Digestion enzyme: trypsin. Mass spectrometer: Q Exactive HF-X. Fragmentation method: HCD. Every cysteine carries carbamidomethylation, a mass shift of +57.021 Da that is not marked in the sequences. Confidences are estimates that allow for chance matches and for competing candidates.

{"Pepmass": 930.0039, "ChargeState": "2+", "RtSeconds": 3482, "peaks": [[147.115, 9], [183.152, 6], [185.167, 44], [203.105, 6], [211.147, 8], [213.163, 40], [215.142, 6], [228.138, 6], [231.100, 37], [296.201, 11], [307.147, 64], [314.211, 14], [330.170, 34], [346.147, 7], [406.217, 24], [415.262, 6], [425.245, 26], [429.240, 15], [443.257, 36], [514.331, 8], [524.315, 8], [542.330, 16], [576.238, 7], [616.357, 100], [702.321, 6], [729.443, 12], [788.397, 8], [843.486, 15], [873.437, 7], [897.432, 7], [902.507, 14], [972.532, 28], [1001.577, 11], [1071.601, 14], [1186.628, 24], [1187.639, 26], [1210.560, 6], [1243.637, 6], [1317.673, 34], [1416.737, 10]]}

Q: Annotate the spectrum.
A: 147.115 y1 +K, 307.147 y2 +C, 406.217 y3 +V, 616.357 y5 +PL, 729.443 y6 +L, 843.486 y7 +N, 972.532 y8 +E, 1071.601 y9 +V, 1186.628 y10 +D, 1317.673 y11 +M, 1416.737 y12 +V, 213.163 b2 +VI, 314.211 b3 +T, 443.257 b4 +E, 542.330 b5 +V, 788.397 b7 +MD, 1243.637 b11, 296.201 b3-H2O, 425.245 b4-H2O, 524.315 b5-H2O, 185.167 a2, 415.262 a4, 514.331 a5, 183.152 internal-LP-CO, 203.105 internal-TE-CO, 211.147 internal-LP, 215.142 internal-IT, 228.138 internal-NL, 231.100 internal-TE, 330.170 internal-TEV, 346.147 internal-VMD, 1187.639 y10+i

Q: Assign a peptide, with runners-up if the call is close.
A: VITEVMDVENLPLVCK - firm

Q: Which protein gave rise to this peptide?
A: 3-deoxy-7-phosphoheptulonate synthase (aroF, A0AAW9JVY2, Carnobacterium maltaromaticum), residues 161 to 176.

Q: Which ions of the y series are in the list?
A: y1, y2, y3, y5, y6, y7, y8, y9, y10, y11 and y12.

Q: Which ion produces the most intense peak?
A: Ion y5 is the peak at m/z 616.357: the last 5 residues (PLVCK), charge 1+.

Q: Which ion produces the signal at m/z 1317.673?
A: What appears at m/z 1317.673 is y11, namely the last 11 residues (MDVENLPLVCK), charge 1+.